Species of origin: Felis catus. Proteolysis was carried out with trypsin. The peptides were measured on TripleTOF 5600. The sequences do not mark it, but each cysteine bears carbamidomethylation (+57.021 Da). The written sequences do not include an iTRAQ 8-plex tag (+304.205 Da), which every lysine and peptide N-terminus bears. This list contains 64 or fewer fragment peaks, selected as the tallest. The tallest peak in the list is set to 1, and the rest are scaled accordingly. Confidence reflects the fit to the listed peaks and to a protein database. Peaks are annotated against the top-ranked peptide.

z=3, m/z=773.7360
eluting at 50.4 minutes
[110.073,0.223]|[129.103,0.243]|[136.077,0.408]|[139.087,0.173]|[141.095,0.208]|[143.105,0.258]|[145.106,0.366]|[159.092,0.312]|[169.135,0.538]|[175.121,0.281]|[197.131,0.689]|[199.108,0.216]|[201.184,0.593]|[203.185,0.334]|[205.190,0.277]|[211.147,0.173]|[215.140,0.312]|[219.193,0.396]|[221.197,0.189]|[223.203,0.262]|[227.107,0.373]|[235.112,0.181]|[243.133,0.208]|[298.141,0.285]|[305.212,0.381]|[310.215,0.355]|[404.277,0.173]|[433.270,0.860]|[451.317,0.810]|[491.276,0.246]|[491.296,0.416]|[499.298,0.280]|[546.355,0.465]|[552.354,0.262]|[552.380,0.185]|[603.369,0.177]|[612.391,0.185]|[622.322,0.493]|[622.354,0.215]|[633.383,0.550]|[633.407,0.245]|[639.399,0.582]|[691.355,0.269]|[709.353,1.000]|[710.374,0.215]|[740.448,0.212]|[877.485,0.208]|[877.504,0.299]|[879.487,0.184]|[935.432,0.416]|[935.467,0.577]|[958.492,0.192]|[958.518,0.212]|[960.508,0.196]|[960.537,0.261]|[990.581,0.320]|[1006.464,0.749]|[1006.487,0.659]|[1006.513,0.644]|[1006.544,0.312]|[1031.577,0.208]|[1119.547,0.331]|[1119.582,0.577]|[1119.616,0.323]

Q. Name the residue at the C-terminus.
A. Lysine, K.

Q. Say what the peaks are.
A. y(1)+ +K (451.32), y(3)+ +ST (639.40), y(6)+ +GDF (958.52), b(1)+ +W (491.30), b(2)+ +M (622.32), b(3)+ +S (709.35), b(5)+ +PE (935.47), b(6)+ +A (1006.49), b(7)+ +I (1119.58), b(3)-H2O+ (691.36), int(PEA) (298.14), W immonium (159.09), intact tag (305.21)

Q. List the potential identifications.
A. WMSPEAILEGDFSTK (almost certain, 99%)

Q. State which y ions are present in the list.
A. y1, y3 and y6.

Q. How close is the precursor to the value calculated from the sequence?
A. Calculated m/z 773.7432 implies an error of -9.3 ppm.